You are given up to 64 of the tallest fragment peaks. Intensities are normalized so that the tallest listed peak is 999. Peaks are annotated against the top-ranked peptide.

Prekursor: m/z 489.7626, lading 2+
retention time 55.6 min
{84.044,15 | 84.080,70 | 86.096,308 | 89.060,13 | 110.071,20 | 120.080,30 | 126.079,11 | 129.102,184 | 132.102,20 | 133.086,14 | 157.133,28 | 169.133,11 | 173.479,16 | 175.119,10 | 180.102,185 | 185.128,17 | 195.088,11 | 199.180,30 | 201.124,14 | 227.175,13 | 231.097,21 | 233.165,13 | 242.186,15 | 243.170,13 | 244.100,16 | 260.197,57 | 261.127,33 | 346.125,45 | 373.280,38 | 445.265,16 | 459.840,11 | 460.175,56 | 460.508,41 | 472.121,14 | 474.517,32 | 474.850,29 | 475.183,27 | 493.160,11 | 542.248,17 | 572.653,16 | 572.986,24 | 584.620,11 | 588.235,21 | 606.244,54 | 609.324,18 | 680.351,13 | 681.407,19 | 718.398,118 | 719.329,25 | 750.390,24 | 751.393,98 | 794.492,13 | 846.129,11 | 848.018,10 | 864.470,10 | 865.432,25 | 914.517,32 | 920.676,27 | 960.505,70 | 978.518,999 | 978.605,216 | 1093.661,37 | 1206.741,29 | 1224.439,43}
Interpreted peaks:
* 132.102 = y1
* 260.197 = y2
* 373.280 = y3
* 718.398 = y6
* 865.432 = y7
* 261.127 = b2
* 606.244 = b5
* 719.329 = b6
* 242.186 = y2-H2O
* 243.170 = y2-NH3
* 542.248 = b5-CH4SO
* 588.235 = b5-H2O
* 978.518 = p
* 346.125 = internal-TED
* 493.160 = internal-M(+15.99)TED
* 84.044 = immonium E-H2O
* 84.080 = immonium K-NH3
* 86.096 = immonium L/I
Peptide matches: {"LM(+15.99)TEDIKL": "98%"}
Modifications: oxidation on M2
Matched intensity: 54%
Cleavages seen: 5 of 7
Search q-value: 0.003
Source protein: Eukaryotic translation initiation factor 4 gamma 1 (EIF4G1, Q04637)
Position in protein: 720-727
Species: Homo sapiens
Neutral mass: 977.511 Da

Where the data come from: The origin of the sample is Homo sapiens. Recorded for this sample: run type: fraction series; strain: SK-N-MC expressing HLA-A*02:01; material: cells; health: Ewing sarcoma; treatment: untreated; extract: HLA class I peptides (bb7.2 immunoprecipitation); fraction: 3. Note that the peptides were measured with no protease digestion. The instrument was Orbitrap Fusion.